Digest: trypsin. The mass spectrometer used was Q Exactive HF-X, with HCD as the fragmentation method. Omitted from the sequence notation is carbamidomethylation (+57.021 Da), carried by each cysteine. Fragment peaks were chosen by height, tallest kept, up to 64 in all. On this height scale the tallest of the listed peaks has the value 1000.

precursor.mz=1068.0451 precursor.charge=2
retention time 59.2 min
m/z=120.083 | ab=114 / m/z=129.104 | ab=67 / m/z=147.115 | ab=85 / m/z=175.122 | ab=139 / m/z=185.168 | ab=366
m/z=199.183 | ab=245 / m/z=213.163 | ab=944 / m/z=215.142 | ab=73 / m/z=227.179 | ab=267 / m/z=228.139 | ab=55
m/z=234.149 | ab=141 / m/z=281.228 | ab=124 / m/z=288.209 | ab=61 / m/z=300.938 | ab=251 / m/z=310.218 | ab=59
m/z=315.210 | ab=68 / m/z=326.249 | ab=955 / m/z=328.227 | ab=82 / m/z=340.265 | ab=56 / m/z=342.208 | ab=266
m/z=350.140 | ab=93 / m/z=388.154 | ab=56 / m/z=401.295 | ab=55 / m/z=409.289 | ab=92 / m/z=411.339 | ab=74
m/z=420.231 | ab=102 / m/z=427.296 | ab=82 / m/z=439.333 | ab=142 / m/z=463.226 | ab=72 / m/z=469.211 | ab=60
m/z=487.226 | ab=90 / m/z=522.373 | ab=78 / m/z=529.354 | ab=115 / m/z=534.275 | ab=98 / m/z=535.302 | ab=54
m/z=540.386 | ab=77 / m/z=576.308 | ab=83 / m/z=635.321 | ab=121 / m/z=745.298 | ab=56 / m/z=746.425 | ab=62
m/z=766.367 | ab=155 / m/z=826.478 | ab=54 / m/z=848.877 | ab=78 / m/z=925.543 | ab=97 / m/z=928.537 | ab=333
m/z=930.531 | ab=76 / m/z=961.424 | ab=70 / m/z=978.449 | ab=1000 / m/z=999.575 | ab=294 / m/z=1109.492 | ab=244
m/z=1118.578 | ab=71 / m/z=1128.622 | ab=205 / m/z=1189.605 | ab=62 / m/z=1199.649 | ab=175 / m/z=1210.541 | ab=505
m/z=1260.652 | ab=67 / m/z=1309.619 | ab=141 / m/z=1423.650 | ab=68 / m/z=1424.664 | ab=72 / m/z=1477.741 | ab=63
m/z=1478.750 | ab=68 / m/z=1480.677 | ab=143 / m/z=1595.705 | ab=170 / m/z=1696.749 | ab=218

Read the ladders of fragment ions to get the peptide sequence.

The neutral mass is 2134.076 Da for the 2+ precursor at m/z 1068.0451.

The y ions, taken from the C-terminus, build up from water plus a proton (19.018):
y1 147.115: +128.097 = K
y2 234.149: +87.034 = S
y3 420.231: +186.082 = W
y4 534.275: +114.044 = N
y5 635.321: +101.046 = T
y6 766.367: +131.046 = M
y8 978.449: +212.082 = a gap consistent with D + P
y9 1109.492: +131.043 = M
y10 1210.541: +101.049 = T
y11 1309.619: +99.078 = V
y12 1423.650: +114.031 = N
y13 1480.677: +57.027 = G
y14 1595.705: +115.028 = a mass that would fit D
y15 1696.749: +101.044 = T
What remains between the final y ion and the whole peptide (MH+)? 438.33 = a gap of unknown composition

b series from the N-terminal end, starting value H+ (1.007):
b2 213.163: +212.156 = a gap consistent with L/I + V
b3 326.249: +113.086 = L/I
b4 439.333: +113.084 = L/I
b5 540.386: +101.053 = T
b? 826.478: +286.092 = a gap of unknown composition
b? 925.543: +99.065 = V

Together the steps give [gap 212.156]LLT[gap 115.028]GNVTM[gap 212.082]MTNWSK, with each open stretch written as its mass. I and L are not distinguished.

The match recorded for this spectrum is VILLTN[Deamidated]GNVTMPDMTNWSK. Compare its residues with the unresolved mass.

212.156 = VI (calculated 212.152)
115.028 = N[Deamidated] (calculated 115.027)
212.082 = PD (calculated 212.080)
Total: 2134.044 Da calculated, 2134.076 Da from the precursor.

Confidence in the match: very strong, 99%
Matched peaks:
  147.115 y1 +K
  234.149 y2 +S
  420.231 y3 +W
  534.275 y4 +N
  635.321 y5 +T
  766.367 y6 +M
  978.449 y8 +PD
  1109.492 y9 +M
  1210.541 y10 +T
  1309.619 y11 +V
  1423.650 y12 +N
  1480.677 y13 +G
  1595.705 y14 +N[Deamidated]
  1696.749 y15 +T
  848.877 y15^2
  213.163 b2 +VI
  326.249 b3 +L
  439.333 b4 +L
  540.386 b5 +T
  826.478 b8 +N[Deamidated]GN
  925.543 b9 +V
  129.104 y1-18
  961.424 y8-17
  522.373 b5-18
  185.168 a2
  411.339 a4
  199.183 int IL-28
  215.142 int LT
  227.179 int IL
  310.218 int LLT-18
  328.227 int LLT
  340.265 int ILL
  388.154 int TN[Deamidated]GN
  1424.664 y12 isotope